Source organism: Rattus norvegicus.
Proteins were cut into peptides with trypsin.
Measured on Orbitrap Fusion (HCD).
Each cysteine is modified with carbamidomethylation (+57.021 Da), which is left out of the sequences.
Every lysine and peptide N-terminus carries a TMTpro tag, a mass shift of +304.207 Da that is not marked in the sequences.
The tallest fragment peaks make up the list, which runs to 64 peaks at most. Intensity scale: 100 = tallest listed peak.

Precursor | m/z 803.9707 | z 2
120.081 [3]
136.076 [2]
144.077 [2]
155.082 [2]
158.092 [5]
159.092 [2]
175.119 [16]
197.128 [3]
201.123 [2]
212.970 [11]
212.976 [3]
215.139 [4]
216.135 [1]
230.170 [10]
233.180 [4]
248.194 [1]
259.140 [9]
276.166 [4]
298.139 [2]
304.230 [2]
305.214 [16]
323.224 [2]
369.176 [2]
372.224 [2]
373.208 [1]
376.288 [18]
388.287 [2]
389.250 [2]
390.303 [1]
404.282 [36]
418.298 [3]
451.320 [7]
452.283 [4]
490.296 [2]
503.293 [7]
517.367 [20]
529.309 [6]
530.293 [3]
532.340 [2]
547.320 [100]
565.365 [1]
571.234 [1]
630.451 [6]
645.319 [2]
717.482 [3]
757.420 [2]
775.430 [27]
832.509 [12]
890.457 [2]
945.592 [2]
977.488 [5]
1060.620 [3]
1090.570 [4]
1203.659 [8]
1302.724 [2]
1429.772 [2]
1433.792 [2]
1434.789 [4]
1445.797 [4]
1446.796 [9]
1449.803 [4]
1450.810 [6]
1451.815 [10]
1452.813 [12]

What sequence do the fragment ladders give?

In neutral form, the 2+ precursor at m/z 803.9707 has a mass of 1605.927 Da.

y ladder, starting at 19.018 for water plus a proton, read from the C-terminus:
y1 175.119: +156.101 = R
y2 276.166: +101.047 = T
y3 389.250: +113.084 = L/I
y4 490.296: +101.046 = T
y5 547.320: +57.024 = G
y7 775.430: +228.110 = maybe D + L/I, or E + V, or M + P; order not shown
y8 890.457: +115.027 = D
y9 977.488: +87.031 = S
y10 1090.570: +113.082 = L/I
y11 1203.659: +113.089 = L/I
What remains between the final y ion and the whole peptide (MH+)? 403.28 = V with the terminal +304.21

Start at 1.007 (a proton) and follow the b series from the N-terminus:
b1 404.282: +403.275 = V with the terminal +304.21
b2 517.367: +113.085 = L/I
b3 630.451: +113.084 = L/I
b4 717.482: +87.031 = S
b5 832.509: +115.027 = D
b6 945.592: +113.083 = L/I
b7 1060.620: +115.028 = D

The matched peptide reads VIISDIDGTITR and has a calculated mass of 1605.926 Da. These steps cannot tell L from I.

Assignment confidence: confident, 99%
Assigned peaks: 175.119 -> y1, 276.166 -> y2, 389.250 -> y3, 490.296 -> y4, 547.320 -> y5, 775.430 -> y7, 890.457 -> y8, 977.488 -> y9, 1090.570 -> y10, 1203.659 -> y11, 404.282 -> b1, 517.367 -> b2, 630.451 -> b3, 717.482 -> b4, 832.509 -> b5, 945.592 -> b6, 1060.620 -> b7, 158.092 -> y1-NH3, 259.140 -> y2-NH3, 372.224 -> y3-NH3, 529.309 -> y5-H2O, 530.293 -> y5-NH3, 645.319 -> y6-NH3, 757.420 -> y7-H2O, 376.288 -> a1, 197.128 -> int(TI-H2O), 201.123 -> int(IS), 215.139 -> int(TI), 373.208 -> int(GTIT), 305.214 -> tag ion